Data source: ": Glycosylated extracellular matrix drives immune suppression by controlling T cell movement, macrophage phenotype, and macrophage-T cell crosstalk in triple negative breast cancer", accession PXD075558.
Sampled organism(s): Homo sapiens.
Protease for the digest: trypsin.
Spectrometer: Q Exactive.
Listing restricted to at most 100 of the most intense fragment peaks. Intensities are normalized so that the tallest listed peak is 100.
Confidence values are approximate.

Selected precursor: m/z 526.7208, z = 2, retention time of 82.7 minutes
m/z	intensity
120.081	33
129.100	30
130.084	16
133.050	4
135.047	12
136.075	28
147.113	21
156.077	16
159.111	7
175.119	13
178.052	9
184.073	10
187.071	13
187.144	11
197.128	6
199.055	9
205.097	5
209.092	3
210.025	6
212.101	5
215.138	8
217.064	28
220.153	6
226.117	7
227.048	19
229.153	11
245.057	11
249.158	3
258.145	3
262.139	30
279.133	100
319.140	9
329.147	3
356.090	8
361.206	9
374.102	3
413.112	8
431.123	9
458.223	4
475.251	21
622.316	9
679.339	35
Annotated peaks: y1 = 147.113; y2 = 262.139; y3 = 361.206; y4 = 475.251; y5 = 622.316; y6 = 679.339; b2 = 245.057; b3 = 374.102; b4 = 431.123; y1-H2O = 129.100; y1-NH3 = 130.084; y4-NH3 = 458.223; b2-H2O = 227.048; b3-H2O = 356.090; b4-H2O = 413.112; a2 = 217.064; EG internal = 187.071; GF internal = 205.097; GFN internal = 319.140; NVD internal = 329.147; Imm-F = 120.081
Shortlist:
* C(pyrocam)TEGFNVDK (medium)
Precursor neutral mass: 1051.427 Da